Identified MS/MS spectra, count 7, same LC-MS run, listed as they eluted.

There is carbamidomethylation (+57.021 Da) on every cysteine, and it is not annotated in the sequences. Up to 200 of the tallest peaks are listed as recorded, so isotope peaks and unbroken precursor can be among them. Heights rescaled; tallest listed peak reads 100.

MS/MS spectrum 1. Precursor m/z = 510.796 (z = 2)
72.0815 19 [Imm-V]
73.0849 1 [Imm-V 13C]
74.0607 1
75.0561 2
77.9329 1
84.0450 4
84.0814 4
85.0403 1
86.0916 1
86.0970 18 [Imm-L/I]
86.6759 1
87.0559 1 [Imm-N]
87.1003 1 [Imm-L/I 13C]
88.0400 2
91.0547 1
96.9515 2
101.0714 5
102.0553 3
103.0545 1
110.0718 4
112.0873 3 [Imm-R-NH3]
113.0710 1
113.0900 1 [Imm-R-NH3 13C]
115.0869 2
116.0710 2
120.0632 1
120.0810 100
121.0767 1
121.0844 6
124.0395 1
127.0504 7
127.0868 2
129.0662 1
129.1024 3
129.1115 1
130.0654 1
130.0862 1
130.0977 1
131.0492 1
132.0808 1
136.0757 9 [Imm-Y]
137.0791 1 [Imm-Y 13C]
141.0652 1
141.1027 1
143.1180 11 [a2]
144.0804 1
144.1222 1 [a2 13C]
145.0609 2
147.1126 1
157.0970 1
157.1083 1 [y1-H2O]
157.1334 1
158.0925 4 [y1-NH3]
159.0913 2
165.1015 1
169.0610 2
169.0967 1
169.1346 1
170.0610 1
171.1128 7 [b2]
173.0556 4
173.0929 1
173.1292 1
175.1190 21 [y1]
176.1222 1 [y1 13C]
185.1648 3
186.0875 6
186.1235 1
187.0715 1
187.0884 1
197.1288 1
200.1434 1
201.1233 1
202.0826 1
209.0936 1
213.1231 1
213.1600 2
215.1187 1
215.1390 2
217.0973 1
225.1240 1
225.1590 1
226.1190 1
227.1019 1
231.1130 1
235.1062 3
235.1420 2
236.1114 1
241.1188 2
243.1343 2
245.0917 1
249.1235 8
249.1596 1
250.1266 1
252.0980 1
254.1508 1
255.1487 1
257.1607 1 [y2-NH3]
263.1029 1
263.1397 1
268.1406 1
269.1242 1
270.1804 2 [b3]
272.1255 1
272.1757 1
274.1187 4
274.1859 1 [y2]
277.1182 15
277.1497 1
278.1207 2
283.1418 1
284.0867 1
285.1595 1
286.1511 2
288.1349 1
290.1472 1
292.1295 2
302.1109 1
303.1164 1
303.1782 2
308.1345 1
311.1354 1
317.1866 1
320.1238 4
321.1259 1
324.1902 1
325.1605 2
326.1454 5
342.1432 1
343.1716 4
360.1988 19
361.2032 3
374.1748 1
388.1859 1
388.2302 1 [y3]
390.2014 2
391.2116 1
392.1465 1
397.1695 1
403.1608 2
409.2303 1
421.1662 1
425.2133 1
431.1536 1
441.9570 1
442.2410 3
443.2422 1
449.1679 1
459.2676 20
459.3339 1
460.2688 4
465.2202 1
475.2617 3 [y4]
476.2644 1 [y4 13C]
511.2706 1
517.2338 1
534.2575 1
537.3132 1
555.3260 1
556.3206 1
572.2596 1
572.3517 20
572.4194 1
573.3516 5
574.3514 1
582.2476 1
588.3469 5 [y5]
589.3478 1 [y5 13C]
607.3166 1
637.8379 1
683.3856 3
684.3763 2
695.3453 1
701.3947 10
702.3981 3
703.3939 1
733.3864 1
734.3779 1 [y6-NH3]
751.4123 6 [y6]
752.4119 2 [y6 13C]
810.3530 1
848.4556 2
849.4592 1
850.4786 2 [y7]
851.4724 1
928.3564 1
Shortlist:
#1 GIVYLSNVR (secure)
Formula: C46H77N13O13 | Bonds covered: 7 of 8 | Observed mass: 1019.577 Da
Probably mixed in: GDFELVGQR, 2+, precursor 510.76. Ions: 173.0556 (b2), 303.1782 (y2), 320.1238 (b3), 360.1988 (y3), 449.1679 (b4), 459.2676 (y4), 572.3517 (y5), 701.3947 (y6)

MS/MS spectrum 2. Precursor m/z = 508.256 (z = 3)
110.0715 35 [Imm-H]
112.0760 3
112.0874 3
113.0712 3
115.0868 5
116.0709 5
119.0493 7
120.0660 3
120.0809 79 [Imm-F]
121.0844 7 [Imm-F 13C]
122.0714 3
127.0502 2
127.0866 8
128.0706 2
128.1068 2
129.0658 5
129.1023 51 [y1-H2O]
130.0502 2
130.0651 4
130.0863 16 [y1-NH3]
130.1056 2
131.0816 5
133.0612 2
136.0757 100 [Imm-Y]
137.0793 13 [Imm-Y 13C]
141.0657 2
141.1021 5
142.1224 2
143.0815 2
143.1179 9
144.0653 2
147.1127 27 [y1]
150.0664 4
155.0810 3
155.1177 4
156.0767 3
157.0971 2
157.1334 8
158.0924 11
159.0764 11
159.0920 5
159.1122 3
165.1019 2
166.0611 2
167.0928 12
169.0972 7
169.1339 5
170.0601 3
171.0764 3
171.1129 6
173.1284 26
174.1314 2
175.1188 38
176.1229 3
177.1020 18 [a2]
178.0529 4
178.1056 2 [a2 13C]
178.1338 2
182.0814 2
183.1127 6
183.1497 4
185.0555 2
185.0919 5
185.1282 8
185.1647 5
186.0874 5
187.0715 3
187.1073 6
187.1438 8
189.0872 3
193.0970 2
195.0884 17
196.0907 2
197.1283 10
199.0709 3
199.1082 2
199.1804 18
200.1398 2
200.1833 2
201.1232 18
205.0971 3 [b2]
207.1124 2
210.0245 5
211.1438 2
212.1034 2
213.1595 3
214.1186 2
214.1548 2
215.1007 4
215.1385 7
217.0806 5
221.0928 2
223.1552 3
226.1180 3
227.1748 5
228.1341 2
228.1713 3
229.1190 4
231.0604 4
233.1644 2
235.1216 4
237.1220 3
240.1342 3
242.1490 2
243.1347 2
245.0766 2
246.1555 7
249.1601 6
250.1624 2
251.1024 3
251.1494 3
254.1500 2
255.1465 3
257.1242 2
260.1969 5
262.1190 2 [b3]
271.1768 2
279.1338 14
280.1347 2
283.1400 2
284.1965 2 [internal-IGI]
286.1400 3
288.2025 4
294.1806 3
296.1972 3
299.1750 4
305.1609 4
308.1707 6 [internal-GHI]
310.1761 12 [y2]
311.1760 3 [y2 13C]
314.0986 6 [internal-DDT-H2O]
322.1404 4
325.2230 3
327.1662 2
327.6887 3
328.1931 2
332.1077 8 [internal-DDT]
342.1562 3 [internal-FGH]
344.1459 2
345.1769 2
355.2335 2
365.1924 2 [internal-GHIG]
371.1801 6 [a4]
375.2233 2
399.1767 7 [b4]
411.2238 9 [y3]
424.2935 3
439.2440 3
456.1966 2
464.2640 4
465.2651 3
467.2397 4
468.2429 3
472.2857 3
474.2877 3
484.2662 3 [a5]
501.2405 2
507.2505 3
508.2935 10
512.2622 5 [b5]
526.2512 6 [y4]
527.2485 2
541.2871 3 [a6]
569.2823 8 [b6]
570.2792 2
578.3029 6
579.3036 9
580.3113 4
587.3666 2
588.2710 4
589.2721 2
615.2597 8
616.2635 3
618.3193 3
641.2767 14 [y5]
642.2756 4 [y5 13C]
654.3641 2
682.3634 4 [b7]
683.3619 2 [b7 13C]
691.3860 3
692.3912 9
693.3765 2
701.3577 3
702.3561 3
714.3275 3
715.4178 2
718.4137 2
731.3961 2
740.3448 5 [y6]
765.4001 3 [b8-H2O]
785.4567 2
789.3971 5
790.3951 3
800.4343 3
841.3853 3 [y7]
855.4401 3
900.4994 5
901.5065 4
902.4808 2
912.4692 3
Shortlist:
#1 GFGHIGITVDDTYK (secure)
Formula: C69H103N17O22 | Bonds covered: 12 of 13 | Observed mass: 1521.746 Da
Probably mixed in: TGYINAAFR, 2+, precursor 506.77. Ions: 159.0764 (b2), 175.1188 (y1), 322.1404 (b3), 464.2640 (y4), 578.3029 (y5), 691.3860 (y6)

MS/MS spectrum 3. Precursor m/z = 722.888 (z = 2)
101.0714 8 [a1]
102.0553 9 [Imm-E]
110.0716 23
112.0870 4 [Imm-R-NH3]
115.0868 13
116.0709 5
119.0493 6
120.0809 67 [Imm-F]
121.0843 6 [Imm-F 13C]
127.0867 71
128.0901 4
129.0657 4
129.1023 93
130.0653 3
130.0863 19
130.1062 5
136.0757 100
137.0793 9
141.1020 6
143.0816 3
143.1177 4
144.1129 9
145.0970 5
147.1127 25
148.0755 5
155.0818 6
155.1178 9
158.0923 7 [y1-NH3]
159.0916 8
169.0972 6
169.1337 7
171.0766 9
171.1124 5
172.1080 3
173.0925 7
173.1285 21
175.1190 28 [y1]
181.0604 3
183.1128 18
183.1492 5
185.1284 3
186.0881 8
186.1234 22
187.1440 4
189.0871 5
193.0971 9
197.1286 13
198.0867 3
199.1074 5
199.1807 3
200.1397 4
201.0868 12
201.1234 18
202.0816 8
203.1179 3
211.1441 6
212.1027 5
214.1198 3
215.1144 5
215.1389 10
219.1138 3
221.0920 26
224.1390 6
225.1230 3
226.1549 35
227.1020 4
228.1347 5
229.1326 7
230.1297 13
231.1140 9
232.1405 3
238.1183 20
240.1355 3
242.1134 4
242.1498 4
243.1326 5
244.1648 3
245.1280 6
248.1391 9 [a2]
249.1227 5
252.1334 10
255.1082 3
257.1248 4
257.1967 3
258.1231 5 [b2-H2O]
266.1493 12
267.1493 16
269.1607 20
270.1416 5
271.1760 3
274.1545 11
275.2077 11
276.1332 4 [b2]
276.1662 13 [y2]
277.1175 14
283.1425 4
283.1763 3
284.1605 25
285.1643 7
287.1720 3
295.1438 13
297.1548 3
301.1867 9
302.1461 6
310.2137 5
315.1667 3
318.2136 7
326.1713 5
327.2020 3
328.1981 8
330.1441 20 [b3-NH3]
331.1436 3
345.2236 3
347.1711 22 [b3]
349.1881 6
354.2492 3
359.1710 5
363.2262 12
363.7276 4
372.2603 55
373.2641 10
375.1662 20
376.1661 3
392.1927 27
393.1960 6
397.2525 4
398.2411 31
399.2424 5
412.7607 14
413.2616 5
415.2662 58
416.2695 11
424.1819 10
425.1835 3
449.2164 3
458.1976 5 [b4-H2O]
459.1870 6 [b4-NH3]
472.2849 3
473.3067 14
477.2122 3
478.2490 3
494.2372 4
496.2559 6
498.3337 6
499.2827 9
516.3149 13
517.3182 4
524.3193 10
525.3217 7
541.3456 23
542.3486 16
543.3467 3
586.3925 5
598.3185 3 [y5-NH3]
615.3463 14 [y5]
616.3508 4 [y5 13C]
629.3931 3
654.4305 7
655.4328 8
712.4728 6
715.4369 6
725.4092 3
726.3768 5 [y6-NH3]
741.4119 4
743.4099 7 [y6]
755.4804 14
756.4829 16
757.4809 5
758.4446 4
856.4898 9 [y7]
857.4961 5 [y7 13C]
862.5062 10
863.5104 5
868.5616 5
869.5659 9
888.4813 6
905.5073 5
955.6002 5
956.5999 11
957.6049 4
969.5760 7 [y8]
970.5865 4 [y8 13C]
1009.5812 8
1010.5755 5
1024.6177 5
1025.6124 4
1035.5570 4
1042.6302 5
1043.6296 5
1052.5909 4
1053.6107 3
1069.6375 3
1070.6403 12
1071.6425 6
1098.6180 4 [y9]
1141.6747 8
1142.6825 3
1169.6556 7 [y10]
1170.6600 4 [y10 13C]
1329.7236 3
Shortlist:
#1 QFAELIQPIETR (probable)
Formula: C65H105N17O20 | Bonds covered: 8 of 11 | Observed mass: 1443.761 Da

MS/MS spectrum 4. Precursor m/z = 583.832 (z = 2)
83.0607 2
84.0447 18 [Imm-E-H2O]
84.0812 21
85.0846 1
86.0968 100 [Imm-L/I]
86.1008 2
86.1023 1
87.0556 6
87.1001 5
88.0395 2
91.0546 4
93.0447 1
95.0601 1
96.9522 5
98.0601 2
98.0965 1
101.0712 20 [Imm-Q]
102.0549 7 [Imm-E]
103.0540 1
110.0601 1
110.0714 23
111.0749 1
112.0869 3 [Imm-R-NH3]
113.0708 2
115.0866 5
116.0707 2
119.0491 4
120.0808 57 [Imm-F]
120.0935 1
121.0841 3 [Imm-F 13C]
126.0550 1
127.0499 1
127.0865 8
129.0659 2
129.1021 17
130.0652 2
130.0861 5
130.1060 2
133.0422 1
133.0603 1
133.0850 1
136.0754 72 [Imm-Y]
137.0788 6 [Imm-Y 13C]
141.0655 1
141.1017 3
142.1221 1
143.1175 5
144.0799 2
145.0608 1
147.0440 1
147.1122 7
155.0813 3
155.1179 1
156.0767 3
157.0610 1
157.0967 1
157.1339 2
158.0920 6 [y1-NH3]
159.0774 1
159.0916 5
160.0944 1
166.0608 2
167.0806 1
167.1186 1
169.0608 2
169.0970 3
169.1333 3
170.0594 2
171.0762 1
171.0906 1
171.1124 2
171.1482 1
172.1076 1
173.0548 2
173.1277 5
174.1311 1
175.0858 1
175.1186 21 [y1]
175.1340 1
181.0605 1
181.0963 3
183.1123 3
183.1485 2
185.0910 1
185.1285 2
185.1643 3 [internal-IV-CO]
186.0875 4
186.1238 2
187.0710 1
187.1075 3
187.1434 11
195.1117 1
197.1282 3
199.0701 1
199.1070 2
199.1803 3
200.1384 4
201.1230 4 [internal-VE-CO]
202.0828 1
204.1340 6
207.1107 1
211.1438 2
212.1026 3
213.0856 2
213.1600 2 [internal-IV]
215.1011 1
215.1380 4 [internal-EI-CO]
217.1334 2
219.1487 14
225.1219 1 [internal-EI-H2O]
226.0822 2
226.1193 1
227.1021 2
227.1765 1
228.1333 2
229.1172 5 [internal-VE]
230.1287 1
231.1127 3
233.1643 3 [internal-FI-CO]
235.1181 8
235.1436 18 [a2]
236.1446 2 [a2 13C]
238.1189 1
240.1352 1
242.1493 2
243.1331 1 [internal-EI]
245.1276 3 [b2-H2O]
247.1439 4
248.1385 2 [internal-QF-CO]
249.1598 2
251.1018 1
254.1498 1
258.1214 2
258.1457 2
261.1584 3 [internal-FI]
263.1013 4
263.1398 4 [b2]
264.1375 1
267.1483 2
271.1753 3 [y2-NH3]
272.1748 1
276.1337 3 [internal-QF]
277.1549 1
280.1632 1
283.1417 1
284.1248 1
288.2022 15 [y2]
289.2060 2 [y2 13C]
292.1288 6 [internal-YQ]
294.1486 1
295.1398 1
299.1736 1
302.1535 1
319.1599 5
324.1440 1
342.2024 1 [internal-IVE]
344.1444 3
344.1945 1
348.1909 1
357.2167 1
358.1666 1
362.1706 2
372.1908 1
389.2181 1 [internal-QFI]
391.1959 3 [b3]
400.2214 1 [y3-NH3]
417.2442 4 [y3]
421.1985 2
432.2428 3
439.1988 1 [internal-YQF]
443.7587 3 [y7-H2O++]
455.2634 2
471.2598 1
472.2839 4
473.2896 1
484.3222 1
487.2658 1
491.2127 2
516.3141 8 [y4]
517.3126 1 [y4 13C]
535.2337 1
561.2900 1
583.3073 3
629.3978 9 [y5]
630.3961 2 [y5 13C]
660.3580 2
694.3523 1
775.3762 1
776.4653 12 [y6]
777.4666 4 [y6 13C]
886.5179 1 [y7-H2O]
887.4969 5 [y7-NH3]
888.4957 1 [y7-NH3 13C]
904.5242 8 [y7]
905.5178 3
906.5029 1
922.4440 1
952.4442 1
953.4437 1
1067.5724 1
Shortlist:
#1 VYQFIVEIR (secure)
Formula: C56H87N13O14 | Bonds covered: 7 of 8 | Observed mass: 1165.649 Da

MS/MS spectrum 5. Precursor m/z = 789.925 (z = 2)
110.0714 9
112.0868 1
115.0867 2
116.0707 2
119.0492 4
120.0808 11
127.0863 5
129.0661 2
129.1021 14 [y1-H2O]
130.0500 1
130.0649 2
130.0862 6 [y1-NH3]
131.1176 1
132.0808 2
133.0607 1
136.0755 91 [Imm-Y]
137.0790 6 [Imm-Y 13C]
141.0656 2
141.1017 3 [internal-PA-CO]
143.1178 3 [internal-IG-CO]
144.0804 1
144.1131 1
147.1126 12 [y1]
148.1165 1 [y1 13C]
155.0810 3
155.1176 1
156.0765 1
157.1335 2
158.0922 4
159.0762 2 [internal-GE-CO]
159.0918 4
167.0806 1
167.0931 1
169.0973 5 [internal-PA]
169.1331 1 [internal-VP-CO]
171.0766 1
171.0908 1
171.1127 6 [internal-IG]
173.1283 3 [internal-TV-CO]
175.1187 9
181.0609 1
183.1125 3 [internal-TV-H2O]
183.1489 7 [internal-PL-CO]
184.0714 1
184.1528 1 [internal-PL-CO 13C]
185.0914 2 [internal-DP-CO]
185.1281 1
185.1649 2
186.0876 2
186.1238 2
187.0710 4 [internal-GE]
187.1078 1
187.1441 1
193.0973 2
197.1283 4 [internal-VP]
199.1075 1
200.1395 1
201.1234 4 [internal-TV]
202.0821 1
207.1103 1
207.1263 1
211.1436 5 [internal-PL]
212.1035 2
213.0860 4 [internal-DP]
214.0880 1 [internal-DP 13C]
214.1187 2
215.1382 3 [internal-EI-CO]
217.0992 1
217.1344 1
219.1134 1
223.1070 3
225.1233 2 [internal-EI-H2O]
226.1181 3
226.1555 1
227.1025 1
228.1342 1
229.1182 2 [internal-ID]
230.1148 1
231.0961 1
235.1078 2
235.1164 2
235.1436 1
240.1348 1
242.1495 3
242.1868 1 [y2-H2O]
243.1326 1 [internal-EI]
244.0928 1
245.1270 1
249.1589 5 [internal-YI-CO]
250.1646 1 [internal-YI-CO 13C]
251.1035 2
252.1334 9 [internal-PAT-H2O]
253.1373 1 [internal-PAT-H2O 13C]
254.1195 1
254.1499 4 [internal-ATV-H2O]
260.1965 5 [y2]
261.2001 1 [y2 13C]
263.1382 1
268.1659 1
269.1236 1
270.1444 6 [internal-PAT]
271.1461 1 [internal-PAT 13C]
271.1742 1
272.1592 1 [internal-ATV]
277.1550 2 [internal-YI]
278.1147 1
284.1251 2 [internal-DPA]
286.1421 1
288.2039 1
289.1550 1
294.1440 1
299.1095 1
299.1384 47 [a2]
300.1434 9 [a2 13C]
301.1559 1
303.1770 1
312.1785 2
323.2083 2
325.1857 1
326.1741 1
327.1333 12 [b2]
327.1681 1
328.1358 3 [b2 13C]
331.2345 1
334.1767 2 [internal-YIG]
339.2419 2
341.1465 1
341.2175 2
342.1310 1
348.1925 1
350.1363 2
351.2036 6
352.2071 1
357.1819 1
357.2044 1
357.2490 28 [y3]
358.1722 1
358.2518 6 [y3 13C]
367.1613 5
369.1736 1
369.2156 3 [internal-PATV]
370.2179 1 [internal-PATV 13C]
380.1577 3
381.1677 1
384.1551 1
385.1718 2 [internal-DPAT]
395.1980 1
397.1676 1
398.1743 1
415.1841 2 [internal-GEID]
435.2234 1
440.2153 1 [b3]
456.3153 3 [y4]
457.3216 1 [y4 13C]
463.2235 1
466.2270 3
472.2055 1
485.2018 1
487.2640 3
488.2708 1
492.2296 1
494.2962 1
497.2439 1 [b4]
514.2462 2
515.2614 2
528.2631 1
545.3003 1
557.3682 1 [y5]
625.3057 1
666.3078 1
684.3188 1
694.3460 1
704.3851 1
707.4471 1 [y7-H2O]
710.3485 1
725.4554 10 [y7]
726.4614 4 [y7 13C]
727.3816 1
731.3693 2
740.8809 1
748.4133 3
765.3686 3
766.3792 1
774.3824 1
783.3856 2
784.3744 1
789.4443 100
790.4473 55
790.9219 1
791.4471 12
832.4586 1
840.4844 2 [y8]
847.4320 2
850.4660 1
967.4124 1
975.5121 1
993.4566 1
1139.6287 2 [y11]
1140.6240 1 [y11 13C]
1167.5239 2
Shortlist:
#1 YYIGEIDPATVPLK (secure)
Formula: C75H115N15O22 | Bonds covered: 10 of 13 | Observed mass: 1577.835 Da

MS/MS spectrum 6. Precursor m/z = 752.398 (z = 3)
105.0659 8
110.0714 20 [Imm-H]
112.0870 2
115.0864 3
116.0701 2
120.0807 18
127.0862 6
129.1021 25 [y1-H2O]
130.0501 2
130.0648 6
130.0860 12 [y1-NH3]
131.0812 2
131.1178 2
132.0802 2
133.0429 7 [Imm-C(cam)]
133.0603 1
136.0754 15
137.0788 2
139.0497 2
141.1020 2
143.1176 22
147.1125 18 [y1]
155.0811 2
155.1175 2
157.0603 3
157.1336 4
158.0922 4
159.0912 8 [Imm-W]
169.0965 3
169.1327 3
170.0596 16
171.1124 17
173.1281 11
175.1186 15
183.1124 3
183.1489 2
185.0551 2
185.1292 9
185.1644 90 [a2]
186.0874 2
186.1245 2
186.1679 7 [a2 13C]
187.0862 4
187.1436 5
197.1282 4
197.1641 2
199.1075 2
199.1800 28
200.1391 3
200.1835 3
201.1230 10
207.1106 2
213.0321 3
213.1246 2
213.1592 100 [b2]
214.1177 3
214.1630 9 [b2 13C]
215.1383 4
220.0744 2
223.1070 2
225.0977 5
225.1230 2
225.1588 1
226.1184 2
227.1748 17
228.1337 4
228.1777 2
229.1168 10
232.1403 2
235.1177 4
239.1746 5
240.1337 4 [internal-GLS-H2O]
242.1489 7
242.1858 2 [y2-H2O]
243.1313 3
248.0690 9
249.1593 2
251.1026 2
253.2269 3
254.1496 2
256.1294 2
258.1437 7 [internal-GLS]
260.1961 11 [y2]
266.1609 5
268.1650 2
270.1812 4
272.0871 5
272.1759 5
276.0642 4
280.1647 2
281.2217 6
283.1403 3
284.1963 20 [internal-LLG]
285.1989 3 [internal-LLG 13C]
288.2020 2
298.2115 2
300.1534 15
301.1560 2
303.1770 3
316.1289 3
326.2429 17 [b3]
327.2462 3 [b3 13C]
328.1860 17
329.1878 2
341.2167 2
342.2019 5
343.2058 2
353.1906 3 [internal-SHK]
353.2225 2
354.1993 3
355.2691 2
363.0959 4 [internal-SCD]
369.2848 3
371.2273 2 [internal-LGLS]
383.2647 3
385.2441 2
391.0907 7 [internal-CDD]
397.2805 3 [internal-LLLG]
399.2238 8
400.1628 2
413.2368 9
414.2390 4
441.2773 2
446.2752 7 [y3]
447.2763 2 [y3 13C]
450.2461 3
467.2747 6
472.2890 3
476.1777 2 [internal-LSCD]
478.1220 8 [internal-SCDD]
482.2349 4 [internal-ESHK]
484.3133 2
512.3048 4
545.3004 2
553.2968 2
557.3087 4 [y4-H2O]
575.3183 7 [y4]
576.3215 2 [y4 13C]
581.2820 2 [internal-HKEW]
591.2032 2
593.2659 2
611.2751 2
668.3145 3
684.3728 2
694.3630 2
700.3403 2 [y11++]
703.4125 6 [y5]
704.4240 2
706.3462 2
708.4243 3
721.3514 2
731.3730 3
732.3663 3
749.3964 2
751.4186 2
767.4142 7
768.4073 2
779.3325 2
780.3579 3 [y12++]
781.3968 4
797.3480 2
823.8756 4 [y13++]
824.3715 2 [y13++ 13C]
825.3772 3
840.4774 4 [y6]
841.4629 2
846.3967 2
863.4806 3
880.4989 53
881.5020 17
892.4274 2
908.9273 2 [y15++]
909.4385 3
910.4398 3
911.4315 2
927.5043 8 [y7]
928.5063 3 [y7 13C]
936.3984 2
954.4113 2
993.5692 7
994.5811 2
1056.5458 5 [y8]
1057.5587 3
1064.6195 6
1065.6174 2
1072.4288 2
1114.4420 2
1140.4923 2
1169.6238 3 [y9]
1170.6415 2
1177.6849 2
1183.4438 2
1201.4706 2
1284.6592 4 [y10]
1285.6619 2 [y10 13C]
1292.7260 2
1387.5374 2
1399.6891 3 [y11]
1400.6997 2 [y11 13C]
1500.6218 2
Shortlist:
#1 VLLLGLSCDDLESHKEWIK (secure)
Formula: C101H163N25O31S | Bonds covered: 16 of 18 | Observed mass: 2254.172 Da

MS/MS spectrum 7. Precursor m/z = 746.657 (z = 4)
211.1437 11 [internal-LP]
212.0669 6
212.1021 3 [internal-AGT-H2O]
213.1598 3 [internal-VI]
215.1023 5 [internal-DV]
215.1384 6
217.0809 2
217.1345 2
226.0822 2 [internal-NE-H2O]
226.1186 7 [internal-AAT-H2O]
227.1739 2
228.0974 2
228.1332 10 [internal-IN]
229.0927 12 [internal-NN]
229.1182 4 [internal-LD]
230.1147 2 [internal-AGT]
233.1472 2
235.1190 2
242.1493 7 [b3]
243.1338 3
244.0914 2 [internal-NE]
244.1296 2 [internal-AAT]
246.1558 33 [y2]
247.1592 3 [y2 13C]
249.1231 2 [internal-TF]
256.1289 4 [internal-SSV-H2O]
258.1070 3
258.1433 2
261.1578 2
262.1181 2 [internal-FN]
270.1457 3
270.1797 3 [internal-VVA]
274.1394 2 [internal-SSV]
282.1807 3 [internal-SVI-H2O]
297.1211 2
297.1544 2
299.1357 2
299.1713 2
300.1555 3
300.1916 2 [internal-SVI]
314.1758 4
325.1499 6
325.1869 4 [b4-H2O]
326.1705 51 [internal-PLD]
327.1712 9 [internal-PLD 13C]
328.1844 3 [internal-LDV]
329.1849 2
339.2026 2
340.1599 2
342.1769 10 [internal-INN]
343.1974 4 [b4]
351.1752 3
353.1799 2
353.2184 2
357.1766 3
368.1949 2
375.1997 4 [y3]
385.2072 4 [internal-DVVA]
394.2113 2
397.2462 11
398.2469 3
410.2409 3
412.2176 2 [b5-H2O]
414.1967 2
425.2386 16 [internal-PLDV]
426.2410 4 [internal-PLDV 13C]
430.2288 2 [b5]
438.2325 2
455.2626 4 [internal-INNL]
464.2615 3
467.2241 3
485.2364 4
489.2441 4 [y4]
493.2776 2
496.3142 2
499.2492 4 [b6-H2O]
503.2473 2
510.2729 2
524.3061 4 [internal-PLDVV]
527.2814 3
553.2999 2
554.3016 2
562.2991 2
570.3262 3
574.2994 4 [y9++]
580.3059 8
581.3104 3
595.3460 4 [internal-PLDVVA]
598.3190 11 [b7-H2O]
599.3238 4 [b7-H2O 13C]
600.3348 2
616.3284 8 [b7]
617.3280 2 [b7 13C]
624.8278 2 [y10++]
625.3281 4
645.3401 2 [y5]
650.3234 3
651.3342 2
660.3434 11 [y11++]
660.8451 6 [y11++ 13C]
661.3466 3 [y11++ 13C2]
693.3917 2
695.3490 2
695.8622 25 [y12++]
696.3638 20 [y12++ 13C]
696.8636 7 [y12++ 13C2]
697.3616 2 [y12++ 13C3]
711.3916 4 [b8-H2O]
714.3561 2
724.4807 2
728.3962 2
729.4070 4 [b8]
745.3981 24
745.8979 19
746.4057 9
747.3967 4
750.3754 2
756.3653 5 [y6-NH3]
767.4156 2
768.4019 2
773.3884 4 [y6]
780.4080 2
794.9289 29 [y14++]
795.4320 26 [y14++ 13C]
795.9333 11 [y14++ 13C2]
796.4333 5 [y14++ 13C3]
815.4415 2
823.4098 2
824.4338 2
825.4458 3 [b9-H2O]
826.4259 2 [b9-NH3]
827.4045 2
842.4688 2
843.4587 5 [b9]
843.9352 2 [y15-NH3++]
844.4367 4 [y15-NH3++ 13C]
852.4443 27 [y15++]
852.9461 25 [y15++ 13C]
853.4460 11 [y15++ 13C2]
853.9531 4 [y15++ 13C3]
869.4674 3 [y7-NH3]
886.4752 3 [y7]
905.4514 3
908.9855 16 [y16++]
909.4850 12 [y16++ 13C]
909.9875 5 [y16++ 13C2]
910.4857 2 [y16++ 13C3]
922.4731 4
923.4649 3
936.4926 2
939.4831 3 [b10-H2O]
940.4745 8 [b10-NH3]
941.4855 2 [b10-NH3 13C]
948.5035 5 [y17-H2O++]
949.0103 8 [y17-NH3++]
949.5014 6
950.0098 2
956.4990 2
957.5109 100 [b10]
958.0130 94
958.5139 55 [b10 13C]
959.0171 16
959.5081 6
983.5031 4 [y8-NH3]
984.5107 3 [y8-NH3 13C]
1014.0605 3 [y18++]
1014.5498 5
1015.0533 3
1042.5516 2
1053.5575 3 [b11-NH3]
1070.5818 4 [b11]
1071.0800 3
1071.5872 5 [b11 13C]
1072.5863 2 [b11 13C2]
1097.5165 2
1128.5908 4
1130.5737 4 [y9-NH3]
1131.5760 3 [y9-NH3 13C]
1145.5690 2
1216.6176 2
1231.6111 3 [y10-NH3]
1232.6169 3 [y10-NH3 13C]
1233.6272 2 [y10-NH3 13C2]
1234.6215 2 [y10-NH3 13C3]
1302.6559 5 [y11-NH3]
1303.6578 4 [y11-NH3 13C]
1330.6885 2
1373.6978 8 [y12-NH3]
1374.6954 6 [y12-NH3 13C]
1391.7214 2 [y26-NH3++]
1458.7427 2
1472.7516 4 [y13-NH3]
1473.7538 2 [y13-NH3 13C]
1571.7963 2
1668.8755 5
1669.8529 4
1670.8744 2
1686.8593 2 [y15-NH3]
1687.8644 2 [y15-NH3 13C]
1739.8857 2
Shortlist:
#1 LAGTSSVINNLPLDVVAATFNLQRNEAR (secure)
Formula: C129H215N39O42 | Bonds covered: 21 of 27 | Observed mass: 2982.599 Da

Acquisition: Protease for the digest: trypsin. Which fragmentation method? HCD.